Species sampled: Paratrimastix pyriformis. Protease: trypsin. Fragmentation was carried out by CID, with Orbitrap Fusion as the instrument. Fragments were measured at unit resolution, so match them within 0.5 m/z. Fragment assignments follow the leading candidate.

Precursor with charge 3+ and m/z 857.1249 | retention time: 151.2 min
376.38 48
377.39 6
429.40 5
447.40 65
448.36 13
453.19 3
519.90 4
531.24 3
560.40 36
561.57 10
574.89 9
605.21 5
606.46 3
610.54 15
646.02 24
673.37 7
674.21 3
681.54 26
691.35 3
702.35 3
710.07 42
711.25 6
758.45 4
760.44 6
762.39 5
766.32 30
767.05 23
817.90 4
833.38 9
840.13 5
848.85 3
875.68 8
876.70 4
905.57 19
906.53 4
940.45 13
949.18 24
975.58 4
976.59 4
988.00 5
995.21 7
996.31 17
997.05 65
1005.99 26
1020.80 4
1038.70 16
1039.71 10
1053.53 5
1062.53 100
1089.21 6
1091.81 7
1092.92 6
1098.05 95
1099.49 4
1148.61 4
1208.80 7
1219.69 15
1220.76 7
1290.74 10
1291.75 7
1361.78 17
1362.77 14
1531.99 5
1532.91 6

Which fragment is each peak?
y1+ +K[TMT6plex] 376.38, y2+ +A 447.40, y3+ +L 560.40, y6+ +DSL 875.68, y7+ +Y 1038.70, y7++ 519.90, y9+ +GI 1208.80, y15++ 833.38, y18++ +NTI 997.05, b4+ 691.35, b6+ +TI 905.57, b9+ +GDA 1148.61, b9++ 574.89, b10+ +A 1219.69, b10++ 610.54, b11+ +A 1290.74, b11++ 646.02, b12+ +A 1361.78, b12++ 681.54, b13++ +G 710.07, b14+ +I 1531.99, b14++ 766.32, b17++ +YDS 949.18, b20++ +LLA 1098.05, y2-H2O+ 429.40, b4-H2O+ 673.37, y1+ M+1 377.39, y3+ M+1 561.57, b4-H2O+ M+1 674.21, y6+ M+1 876.70, b6+ M+1 906.53, y7+ M+1 1039.71, b10+ M+1 1220.76, b11+ M+1 1291.75, b12+ M+1 1362.77, b14+ M+1 1532.91

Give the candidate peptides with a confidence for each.
[TMT6plex]-SMENTIGDAAAAGIYDSLLAK[TMT6plex]
Confidence: confident, 99%
Other candidates: none